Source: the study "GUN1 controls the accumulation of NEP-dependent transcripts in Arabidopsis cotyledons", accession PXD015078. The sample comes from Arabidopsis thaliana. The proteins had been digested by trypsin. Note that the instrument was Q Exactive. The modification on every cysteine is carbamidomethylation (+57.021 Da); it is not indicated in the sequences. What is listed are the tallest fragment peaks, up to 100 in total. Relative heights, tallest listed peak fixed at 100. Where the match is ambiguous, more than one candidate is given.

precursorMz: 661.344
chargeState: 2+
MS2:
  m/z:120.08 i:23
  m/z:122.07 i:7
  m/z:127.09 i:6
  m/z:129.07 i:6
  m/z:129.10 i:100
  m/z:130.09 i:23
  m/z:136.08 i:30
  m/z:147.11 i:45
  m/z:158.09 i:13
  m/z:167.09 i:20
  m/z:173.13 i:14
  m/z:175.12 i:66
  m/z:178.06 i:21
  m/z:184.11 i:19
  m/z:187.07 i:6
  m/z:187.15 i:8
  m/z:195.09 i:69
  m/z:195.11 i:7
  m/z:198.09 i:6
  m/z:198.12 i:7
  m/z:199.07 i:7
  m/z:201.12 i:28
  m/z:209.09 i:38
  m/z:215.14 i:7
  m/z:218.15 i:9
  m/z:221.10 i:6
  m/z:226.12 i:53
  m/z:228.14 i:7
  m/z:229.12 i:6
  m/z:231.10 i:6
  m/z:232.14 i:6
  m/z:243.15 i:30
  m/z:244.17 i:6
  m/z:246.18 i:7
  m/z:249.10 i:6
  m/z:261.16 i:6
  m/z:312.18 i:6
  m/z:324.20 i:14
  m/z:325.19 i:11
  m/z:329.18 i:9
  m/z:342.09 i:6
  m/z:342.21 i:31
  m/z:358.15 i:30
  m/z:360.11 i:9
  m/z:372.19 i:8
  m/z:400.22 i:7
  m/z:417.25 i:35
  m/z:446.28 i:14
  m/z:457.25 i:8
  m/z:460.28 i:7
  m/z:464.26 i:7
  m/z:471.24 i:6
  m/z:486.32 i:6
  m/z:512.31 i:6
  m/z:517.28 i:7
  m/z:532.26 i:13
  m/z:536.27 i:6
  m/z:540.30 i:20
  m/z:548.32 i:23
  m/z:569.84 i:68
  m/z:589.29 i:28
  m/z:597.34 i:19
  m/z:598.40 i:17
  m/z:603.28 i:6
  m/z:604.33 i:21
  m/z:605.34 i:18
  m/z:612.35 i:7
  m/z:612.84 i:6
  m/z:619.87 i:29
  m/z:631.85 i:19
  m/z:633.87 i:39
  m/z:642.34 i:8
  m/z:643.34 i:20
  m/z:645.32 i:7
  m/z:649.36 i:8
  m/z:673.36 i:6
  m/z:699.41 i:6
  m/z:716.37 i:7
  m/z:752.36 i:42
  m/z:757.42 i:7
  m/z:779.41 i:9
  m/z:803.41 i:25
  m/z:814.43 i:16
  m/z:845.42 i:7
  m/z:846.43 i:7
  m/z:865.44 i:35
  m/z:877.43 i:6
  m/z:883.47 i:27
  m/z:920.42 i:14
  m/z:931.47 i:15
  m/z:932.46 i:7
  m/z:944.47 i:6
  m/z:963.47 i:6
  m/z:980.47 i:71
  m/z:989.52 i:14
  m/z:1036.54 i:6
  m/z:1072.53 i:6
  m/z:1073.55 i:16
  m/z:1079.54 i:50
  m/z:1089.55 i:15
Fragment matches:
y1-H2O: 129.10
y9: 980.47
b2-NH3: 226.12
y10: 1079.54
y1: 147.11
y7: 752.36
y4: 417.25
y8: 865.44
b3: 342.21
b2: 243.15
immonium Y: 136.08
y6: 589.29
y1-NH3: 130.09
b3-H2O: 324.20
b3-NH3: 325.19
b4: 457.25
y2: 246.18
y4-NH3: 400.22
b6-NH3: 716.37
Ranking:
1. NKVDIYGDGNVK: 0.99
PTMs: none | Molecular formula: C57H92N16O20 | Matched intensity: 36% | From protein: Pinoresinol reductase 2 (PRR2, Q9SVP6) | Protein positions: 185-196 | Organism: Arabidopsis thaliana | Measured neutral mass: 1320.673 Da | Residues whose order the peaks leave open: N1-K2, G7-D8, G9-N10